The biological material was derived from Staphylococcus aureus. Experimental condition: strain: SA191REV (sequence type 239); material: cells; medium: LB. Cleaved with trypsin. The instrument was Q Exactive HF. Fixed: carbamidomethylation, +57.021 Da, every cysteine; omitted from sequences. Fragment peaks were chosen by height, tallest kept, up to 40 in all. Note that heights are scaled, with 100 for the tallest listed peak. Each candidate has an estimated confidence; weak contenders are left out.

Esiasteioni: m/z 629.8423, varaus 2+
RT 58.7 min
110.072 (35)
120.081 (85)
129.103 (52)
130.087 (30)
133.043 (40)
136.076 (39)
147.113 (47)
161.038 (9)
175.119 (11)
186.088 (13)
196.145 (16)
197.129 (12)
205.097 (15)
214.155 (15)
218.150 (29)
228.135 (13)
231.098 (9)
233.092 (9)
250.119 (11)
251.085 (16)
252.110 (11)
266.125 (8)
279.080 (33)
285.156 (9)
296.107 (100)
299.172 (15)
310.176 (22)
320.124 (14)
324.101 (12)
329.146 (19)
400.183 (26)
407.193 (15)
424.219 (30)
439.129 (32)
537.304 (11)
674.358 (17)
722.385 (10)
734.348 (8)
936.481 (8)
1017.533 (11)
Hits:
* QITEIASINNR (prob. 45%)
* VDNALTALNQAK selected as M+1 (prob. 15%)
Measured neutral mass: 1257.670 Da
Peak labels under the best match:
ion	m/z
y1	175.119
a2	214.155
y6	674.358
y9	1017.533